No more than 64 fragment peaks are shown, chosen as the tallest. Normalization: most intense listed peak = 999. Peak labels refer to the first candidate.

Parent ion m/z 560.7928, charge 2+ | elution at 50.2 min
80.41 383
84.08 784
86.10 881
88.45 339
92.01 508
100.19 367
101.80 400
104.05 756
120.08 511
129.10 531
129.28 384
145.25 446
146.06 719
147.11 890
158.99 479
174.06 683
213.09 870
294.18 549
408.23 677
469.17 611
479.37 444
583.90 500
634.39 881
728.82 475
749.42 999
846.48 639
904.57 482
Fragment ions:
m/z 84.08: immonium K-NH3
m/z 86.10: immonium L/I
m/z 104.05: immonium M
m/z 120.08: immonium F
m/z 129.10: y1-H2O
m/z 146.06: a1
m/z 147.11: y1
m/z 174.06: b1
m/z 213.09: internal PD
m/z 294.18: y2
m/z 408.23: y3
m/z 469.17: b4-H2O
m/z 634.39: y5
m/z 749.42: y6
m/z 846.48: y7
Putative peptide: [Acetyl]-MTPDLLNFK
Estimated confidence: almost certain, 99%
Error: +6.8 ppm
Intensity explained: 68%
Bonds covered: 7 of 8

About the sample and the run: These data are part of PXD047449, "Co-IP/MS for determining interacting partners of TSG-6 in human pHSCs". Sample species: Homo sapiens. Experimental condition: material: primary hepatic stellate cells; treatment: recombinant His-tagged TSG-6; time: 2 h; extract: anti-His tag co-immunoprecipitation. The protein sample was treated with trypsin for digestion. The peptide ions were fragmented by HCD; the mass spectrometer was Orbitrap Fusion.